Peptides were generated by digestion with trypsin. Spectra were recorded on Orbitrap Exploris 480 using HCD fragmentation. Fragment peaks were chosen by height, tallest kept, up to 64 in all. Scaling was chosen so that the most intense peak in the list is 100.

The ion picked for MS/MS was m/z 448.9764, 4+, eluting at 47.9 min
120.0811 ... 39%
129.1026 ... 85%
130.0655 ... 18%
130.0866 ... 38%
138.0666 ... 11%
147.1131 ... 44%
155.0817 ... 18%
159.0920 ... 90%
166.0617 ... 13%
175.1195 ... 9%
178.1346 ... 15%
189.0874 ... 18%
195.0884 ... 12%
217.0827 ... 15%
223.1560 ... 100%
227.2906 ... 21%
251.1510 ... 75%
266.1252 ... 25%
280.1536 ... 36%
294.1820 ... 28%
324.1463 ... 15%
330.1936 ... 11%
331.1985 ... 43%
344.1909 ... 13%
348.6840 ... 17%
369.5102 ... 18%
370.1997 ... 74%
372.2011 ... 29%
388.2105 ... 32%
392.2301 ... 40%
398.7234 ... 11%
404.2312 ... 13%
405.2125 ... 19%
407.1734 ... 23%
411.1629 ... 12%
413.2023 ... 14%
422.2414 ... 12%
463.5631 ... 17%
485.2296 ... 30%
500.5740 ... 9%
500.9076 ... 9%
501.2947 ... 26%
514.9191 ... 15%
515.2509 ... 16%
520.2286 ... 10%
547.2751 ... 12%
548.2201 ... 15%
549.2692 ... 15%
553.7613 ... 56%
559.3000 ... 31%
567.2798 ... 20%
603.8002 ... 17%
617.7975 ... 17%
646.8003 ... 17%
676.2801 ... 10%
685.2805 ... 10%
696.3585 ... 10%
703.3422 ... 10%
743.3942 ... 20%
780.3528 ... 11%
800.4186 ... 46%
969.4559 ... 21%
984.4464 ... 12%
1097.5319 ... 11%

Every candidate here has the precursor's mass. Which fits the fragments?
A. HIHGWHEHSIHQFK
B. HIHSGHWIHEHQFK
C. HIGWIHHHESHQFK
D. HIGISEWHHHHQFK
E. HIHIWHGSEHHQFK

Result: E, HIHIWHGSEHHQFK.

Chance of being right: 99%
Ion assignments: {"a(2)": 223.1560, "W immonium": 159.0920, "y(1)-H2O": 129.1026, "b(2)": 251.1510, "b(3)-H2O": 370.1997, "y(9)++": 553.7613, "y(1)": 147.1131, "F immonium": 120.0811, "y(1)-NH3": 130.0866, "y(4)++": 280.1536, "b(3)": 388.2105, "y(4)": 559.3000, "y(8)++": 485.2296, "y(2)": 294.1820, "b(4)": 501.2947, "internal-HQ": 266.1252, "y(8)": 969.4559, "y(3)-NH3": 405.2125, "internal-SE-CO": 189.0874, "y(9)+++": 369.5102, "y(5)++": 348.6840, "y(10)++": 646.8003, "b(10)++": 617.7975, "y(12)+++ isotope": 515.2509, "y(12)+++": 514.9191, "internal-WH": 324.1463, "internal-SE": 217.0827, "b(9)++": 549.2692, "y(6)++": 413.2023, "b(5)++": 344.1909, "y(3)-H2O": 404.2312, "y(3)": 422.2414, "internal-HG": 195.0884, "internal-HGSE": 411.1629, "b(9)": 1097.5319, "y(11)++": 703.3422, "y(5)": 696.3585, "b(12)+++ isotope": 500.9076, "b(12)+++": 500.5740}